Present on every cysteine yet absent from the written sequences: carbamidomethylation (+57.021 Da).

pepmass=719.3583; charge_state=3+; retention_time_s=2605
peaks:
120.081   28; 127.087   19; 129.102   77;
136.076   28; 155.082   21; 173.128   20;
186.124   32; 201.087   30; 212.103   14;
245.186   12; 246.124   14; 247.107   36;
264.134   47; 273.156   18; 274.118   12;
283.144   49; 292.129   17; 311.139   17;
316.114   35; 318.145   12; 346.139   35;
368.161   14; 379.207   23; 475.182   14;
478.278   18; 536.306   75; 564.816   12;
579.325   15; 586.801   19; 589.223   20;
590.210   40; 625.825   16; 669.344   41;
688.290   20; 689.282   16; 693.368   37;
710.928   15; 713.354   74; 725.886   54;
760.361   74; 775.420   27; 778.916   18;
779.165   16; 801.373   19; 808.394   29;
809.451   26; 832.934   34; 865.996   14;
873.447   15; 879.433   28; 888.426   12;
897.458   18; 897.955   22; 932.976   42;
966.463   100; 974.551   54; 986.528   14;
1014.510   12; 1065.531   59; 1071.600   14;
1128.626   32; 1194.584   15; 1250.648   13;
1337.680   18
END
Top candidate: QYAEDVLSGKVSADNTVGRF
Est. probability: 0.99
Other possibilities: none
PTMs: none
Chemical formula: C93H146N26O33
Mass error: -0.7 ppm
Matched intensity: 61%
Bond coverage: 16 of 19
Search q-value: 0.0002
From protein: Eukaryotic translation initiation factor 3 subunit F (EIF3F, O00303)
Identified fragments: y9+ 966.463; precursor-H2O+++ 713.354; y10+ 1065.531; y14++ 725.886; a2+ 264.134; y18++ 932.976; y13++ 669.344; b5-NH3+ 590.210; y6+ 693.368; int. AED 316.114; b3-NH3+ 346.139; y16++ 832.934; int. GK 186.124; int. AE 201.087; y7+ 808.394; y8+ 879.433; immonium Y 136.076; immonium F 120.081; y15++ 775.420; y3+ 379.207; y17++ M+1 897.955; b6-H2O+ 688.290; b5-H2O+ 589.223; b7-H2O+ 801.373; b11-H2O++ 586.801; y17++ 897.458; y4+ 478.278; y13+ 1337.680; int. SGK 273.156; b2+ 292.129; y12++ 625.825; b6-NH3+ 689.282; y5+ 579.325; b4-NH3+ 475.182; y12+ 1250.648; y19++ 1014.510; b2-H2O+ 274.118

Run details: Sample origin: Homo sapiens. enzyme=chymotrypsin. Fragmentation was carried out by HCD, with Q Exactive as the instrument.